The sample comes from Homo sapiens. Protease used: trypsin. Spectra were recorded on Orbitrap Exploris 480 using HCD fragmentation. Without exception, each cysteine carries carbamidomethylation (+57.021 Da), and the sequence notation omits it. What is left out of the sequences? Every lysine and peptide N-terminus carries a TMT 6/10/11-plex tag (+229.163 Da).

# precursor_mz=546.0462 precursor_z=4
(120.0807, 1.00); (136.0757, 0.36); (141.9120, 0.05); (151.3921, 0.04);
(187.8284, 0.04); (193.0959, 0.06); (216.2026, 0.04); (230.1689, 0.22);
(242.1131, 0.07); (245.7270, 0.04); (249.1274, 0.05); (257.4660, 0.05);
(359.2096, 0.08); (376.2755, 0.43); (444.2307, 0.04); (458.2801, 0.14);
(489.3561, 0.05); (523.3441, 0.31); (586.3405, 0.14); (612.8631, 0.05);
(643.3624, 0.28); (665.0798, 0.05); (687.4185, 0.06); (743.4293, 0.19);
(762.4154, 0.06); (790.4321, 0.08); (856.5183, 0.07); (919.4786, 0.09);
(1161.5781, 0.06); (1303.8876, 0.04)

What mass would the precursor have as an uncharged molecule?
Applying (m/z − 1.00728) × 4 yields 2180.156 Da.

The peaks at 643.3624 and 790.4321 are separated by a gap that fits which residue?
The residue mass of phenylalanine (F) is 147.0684, which matches the gap of 147.0697.

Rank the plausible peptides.
EVQGFESATFLGYFK 99%

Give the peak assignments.
imm F = 120.08, imm Y = 136.08, intact tag = 230.17, b1 = 359.21, y1 = 376.28, b2 = 458.28, y2 = 523.34, b3 = 586.34, b4 = 643.36, y4 = 743.43, b5 = 790.43, y5 = 856.52, b6 = 919.48

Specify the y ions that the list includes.
y1, y2, y4 and y5.

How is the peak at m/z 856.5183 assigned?
m/z 856.5183 represents y5, namely the last 5 residues (LGYFK), charge 1+.

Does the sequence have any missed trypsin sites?
Count: 0.